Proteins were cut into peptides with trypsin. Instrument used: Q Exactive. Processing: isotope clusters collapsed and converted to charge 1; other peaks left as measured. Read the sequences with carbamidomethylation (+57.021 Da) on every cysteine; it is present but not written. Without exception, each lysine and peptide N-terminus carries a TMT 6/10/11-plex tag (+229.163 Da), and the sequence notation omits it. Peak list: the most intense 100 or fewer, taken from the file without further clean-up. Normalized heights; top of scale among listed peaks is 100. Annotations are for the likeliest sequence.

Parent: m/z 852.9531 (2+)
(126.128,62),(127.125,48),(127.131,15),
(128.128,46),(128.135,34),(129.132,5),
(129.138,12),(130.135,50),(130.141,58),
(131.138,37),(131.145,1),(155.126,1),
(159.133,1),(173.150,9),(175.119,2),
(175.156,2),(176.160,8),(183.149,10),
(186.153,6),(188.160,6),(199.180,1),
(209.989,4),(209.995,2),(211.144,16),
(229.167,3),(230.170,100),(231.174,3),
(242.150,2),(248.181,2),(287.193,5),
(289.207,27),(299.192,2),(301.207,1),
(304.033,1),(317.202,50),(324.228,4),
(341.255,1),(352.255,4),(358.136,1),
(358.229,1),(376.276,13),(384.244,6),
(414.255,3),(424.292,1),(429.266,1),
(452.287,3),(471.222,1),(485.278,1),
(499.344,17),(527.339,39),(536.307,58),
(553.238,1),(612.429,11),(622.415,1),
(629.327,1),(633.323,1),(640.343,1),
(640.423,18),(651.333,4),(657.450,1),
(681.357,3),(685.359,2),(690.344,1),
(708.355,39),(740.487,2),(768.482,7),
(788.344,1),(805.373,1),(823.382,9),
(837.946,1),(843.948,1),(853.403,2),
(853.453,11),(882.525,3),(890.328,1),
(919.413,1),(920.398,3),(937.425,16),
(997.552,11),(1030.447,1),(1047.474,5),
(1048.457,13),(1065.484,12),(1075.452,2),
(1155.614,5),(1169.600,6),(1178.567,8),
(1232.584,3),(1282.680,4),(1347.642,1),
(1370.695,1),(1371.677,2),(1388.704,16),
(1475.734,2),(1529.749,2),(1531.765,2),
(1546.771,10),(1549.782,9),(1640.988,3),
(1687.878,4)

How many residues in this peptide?
Residue count: 11.

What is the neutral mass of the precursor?
1703.892 Da; that is (m/z − 1.00728) times 2.

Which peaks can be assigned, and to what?
126.128 [reporter ion], 127.125 [reporter ion], 127.131 [reporter ion], 128.128 [reporter ion], 128.135 [reporter ion], 129.132 [reporter ion], 129.138 [reporter ion], 130.135 [reporter ion], 130.141 [reporter ion], 131.138 [reporter ion], 131.145 [reporter ion], 183.149 [internal PL-28], 211.144 [internal PL], 230.170 [tag ion], 231.174 [tag ion M+1], 242.150 [internal IQ], 289.207 [a1], 317.202 [b1], 324.228 [internal PLI], 358.136 [internal QND], 376.276 [y1], 414.255 [b2], 452.287 [internal PLIQ], 471.222 [internal IQND], 499.344 [a3], 527.339 [b3], 536.307 [y2], 612.429 [a4], 622.415 [b4-18], 633.323 [y3-18], 640.423 [b4], 651.333 [y3], 681.357 [internal PLIQND], 690.344 [y4-18], 708.355 [y4], 740.487 [a5], 768.482 [b5], 805.373 [y5-18], 823.382 [y5], 843.948 [prec-18^2+], 882.525 [b6], 919.413 [y6-18], 920.398 [y6-17], 937.425 [y6], 997.552 [b7], 1047.474 [y7-18], 1048.457 [y7-17], 1065.484 [y7], 1169.600 [b9], 1178.567 [y8], 1370.695 [y10-18], 1371.677 [y10-17], 1388.704 [y10]

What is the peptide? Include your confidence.
SPLIQNDGDCK
Est. probability: 99%

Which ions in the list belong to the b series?
b1, b2, b3, b4, b5, b6, b7 and b9.

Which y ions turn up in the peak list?
y1, y2, y3, y4, y5, y6, y7, y8 and y10.